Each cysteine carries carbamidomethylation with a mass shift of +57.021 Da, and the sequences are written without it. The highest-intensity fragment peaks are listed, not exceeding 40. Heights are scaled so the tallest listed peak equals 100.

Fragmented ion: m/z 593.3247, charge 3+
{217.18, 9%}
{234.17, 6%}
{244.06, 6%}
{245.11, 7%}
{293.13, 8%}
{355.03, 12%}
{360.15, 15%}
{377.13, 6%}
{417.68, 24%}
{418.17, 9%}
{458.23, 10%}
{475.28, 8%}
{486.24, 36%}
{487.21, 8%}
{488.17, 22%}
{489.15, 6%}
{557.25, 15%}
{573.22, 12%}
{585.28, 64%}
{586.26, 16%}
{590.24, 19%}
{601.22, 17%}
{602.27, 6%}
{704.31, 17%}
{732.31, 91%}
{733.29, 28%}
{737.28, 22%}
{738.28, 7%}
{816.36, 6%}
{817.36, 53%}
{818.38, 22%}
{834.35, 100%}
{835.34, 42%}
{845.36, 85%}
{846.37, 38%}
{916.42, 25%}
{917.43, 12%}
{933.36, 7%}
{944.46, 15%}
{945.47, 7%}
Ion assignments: 234.17 is y2 | 244.06 is b2 | 293.13 is b5^2 | 417.68 is y7^2 | 475.28 is y4 | 486.24 is b4 | 487.21 is b4 M+1 | 557.25 is a5 | 573.22 is y5-17 | 585.28 is b5 | 586.26 is b5 M+1 | 590.24 is y5 | 704.31 is a6 | 732.31 is b6 | 733.29 is b6 M+1 | 737.28 is y6 | 738.28 is y6 M+1 | 817.36 is y7-17 or a7 | 834.35 is y7 | 835.34 is y7 M+1 | 845.36 is b7 | 846.37 is b7 M+1 | 916.42 is y8-17 | 917.43 is y8-17 M+1 | 933.36 is y8 | 944.46 is b8 | 945.47 is b8 M+1
Likeliest peptide: RSNQVFLVPFDQLSK
Reliability: 99%
Monoisotopic mass: 1776.9523 Da
Share of listed intensity explained: 84%
From protein: Phycobilisome linker polypeptide (Tery_4104, Q10XB2)
Location: 256-270
Observed mass: 1776.952 Da
Residues whose order the peaks leave open: R1-S2, N3-Q4, Q12-L13, S14-K15

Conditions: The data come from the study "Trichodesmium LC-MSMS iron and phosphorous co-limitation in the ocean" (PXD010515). Taxon: Trichodesmium erythraeum IMS101. Conditions of this sample: strain: IMS101. The digesting enzyme was trypsin. Instrument | Orbitrap Fusion. MS2 resolution: low (0.5 m/z tolerance).